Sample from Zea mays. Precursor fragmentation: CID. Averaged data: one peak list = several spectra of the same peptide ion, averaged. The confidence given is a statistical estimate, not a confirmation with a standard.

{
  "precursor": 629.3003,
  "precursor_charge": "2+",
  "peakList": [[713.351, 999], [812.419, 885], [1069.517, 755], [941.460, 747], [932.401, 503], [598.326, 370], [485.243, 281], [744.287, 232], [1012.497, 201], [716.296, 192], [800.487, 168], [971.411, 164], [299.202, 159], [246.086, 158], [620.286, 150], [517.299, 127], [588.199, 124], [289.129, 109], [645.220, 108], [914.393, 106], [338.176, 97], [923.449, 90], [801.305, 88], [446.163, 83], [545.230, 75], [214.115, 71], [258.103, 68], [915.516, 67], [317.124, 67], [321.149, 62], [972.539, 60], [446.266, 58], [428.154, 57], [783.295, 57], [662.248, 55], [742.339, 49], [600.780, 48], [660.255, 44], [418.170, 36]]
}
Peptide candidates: {"GMGAEVDLFYR": "confident, 99%"}
Modified residues: none
Chemical formula: C56H84N14O17S
Theoretical neutral mass: 1256.5860 Da
Order not fixed by the main ion series: Y10-R11
Marked peaks: y2 at 338.176, y3 at 485.243, y4 at 598.326, y5 at 713.351, y6 at 812.419, y7 at 941.460, y8 at 1012.497, y9 at 1069.517, y10++ at 600.780, b3 at 246.086, b4 at 317.124, b5 at 446.163, b6 at 545.230, b7 at 660.255, y2-NH3 at 321.149, y7-H2O at 923.449, b5-H2O at 428.154, a4 at 289.129, a5 at 418.170, precursor-H2O++ at 620.286, GAE internal at 258.103